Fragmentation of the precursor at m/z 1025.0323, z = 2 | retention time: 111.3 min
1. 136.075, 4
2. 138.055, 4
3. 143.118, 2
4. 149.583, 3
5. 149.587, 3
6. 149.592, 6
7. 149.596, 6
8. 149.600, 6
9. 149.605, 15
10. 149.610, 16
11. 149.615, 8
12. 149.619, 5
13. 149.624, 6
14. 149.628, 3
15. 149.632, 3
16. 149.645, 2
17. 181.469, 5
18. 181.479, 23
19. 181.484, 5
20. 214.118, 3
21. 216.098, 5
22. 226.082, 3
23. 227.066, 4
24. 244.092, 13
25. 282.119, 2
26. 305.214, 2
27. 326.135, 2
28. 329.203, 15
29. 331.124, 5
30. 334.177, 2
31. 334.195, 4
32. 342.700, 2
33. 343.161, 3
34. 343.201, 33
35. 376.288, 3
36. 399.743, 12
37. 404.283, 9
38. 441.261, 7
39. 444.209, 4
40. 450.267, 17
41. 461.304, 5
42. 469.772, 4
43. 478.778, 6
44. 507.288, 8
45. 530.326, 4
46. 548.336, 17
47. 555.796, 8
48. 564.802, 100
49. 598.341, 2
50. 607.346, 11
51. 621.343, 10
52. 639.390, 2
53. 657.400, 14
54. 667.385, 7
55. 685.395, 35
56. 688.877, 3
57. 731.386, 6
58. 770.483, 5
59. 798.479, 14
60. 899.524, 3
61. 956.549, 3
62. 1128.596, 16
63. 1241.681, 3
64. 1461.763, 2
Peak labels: b1 at 404.283, b2 at 461.304, b3 at 548.336, b4 at 685.395, b5 at 798.479, b6 at 899.524, b7 at 956.549, b8^2+ at 507.288, b9 at 1128.596, b9^2+ at 564.802, b10 at 1241.681, b10^2+ at 621.343, b12 at 1461.763, b12^2+ at 731.386, y2-18 at 244.092, b3-18 at 530.326, b4-18 at 667.385, b9-18^2+ at 555.796, a1 at 376.288, a4 at 657.400, a5 at 770.483, int(VN) at 214.118, int(TGG) at 216.098, int(GSH) at 282.119, int(TGGD) at 331.124, int(IYG) at 334.177, int(VNE) at 343.161, imm. Y at 136.075, whole tag at 305.214
Proposed peptide: [+304.2071]-VGSHITGGDIYGIVNEN (0.99)
Modified residues: a TMTpro tag on the N-terminus; Formula: C83[13C]7H142N22[15N]2O30; Monoisotopic mass: 2048.0499 Da; Mass error: +0.1 ppm; From protein: V-type proton ATPase catalytic subunit A (Atp6v1a, P50516); Organism: Mus musculus; Stretches of unproven order: Y11-G12, I13-N17

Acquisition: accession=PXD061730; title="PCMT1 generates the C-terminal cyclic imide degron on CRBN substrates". The study's record names Homo sapiens and Mus musculus. Sample conditions: run type: fraction series; material: hippocampus; tmt channels: wild type and Crbn knockout mice (4 each); fraction: 4. Digestion of the proteins employed trypsin. Instrument: Orbitrap Eclipse; fragmentation: HCD.